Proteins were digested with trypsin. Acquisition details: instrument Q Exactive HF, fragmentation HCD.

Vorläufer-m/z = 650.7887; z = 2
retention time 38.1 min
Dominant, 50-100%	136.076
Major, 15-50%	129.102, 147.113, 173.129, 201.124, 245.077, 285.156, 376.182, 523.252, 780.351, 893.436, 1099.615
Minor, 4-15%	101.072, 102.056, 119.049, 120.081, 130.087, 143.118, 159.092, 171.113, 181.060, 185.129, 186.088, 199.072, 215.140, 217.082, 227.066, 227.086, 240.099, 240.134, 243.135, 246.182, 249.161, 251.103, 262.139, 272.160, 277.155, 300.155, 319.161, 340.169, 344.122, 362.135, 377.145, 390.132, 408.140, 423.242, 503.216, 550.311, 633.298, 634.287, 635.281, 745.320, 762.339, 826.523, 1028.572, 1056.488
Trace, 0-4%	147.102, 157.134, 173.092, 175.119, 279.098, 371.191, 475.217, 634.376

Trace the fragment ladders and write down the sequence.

The neutral mass calculated from the precursor m/z 650.7887 and charge 2+ is 1299.563 Da.

y ions, from the C-terminus, starting at water plus a proton (19.018):
y1 147.113: +128.095 = K
y2 262.139: +115.026 = D
y3 319.161: +57.022 = G
y4 376.182: +57.021 = G
y5 523.252: +147.070 = F
y7 780.351: +257.099 = a gap that could be A + W, or C(+57.02) + P, or E + Q
y8 893.436: +113.085 = L/I
The gap from the last y ion to the whole peptide (MH+) is 407.13, which corresponds to residues left unassigned

The b-ion series, read from the N-terminus, with a start of 1.007 (one proton):
b2 245.077: +244.070 = a gap that could be D + E, or M(+15.99) + P
b3 408.140: +163.063 = Y

So far the sequence reads <244.070>YL<257.099>FGGDK, with masses in place of the unread parts. L is written for L/I.

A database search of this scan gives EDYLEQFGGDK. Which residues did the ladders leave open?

- ED: calculated 244.070, observed 244.070
- EQ: calculated 257.101, observed 257.099
Total: 1299.562 Da calculated, 1299.563 Da from the precursor.

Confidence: almost certain
Interpreted peaks:
y1	147.113
y2	262.139
y3	319.161
y4	376.182
y5	523.252
y7	780.351
y8	893.436
b2	245.077
b3	408.140
y1-H2O	129.102
y1-NH3	130.087
y6-H2O	633.298
y6-NH3	634.287
y7-H2O	762.339
b2-H2O	227.066
b3-H2O	390.132
b4-H2O	503.216
a1	102.056
a2	217.082
int LE-CO	215.140
int LE	243.135
int YL-CO	249.161
int DY-CO	251.103
int YL	277.155
int DY	279.098
int LEQ	371.191
int FGGD	377.145
Q immonium	101.072
F immonium	120.081
Y immonium	136.076